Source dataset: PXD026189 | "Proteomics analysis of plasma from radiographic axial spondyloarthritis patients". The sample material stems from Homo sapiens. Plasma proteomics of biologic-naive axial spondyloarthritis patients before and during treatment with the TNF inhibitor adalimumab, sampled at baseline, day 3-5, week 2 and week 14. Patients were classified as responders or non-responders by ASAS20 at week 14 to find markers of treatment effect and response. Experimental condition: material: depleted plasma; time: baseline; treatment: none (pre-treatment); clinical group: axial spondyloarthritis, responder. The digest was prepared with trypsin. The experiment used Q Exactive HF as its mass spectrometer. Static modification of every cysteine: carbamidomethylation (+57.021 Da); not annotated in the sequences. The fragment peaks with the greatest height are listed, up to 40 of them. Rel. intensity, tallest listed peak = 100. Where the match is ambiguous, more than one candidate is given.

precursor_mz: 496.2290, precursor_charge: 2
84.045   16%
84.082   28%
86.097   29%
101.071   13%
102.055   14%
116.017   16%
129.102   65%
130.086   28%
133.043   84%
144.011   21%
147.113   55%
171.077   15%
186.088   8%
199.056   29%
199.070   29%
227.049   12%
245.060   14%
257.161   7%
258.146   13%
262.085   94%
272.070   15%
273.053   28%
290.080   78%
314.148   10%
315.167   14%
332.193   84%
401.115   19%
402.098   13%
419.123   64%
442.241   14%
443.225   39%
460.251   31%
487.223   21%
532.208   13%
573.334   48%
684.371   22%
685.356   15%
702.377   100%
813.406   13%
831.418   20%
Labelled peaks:
* 147.113 = y1
* 332.193 = y3
* 460.251 = y4
* 573.334 = y5
* 702.377 = y6
* 831.418 = y7
* 290.080 = b2
* 419.123 = b3
* 532.208 = b4
* 129.102 = y1-H2O
* 130.086 = y1-NH3
* 257.161 = y2-H2O
* 258.146 = y2-NH3
* 315.167 = y3-NH3
* 442.241 = y4-H2O
* 443.225 = y4-NH3
* 684.371 = y6-H2O
* 685.356 = y6-NH3
* 813.406 = y7-H2O
* 272.070 = b2-H2O
* 401.115 = b3-H2O
* 133.043 = a1
* 262.085 = a2
* 487.223 = precursor-H2O++
* 186.088 = int. QG
* 314.148 = int. QGQ
* 84.045 = imm. E-H2O
* 84.082 = imm. K-NH3
* 86.097 = imm. L/I
* 101.071 = imm. Q
* 102.055 = imm. E
Potential peptides: {"CEELQGQK": "99%"}
Explained intensity: 86%; Cleavages seen: 6 of 7; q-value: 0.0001; From protein: Properdin (CFP, P27918); Protein's organism: Homo sapiens; Precursor neutral mass: 990.443 Da; Order not shown by the fragments: G6-Q7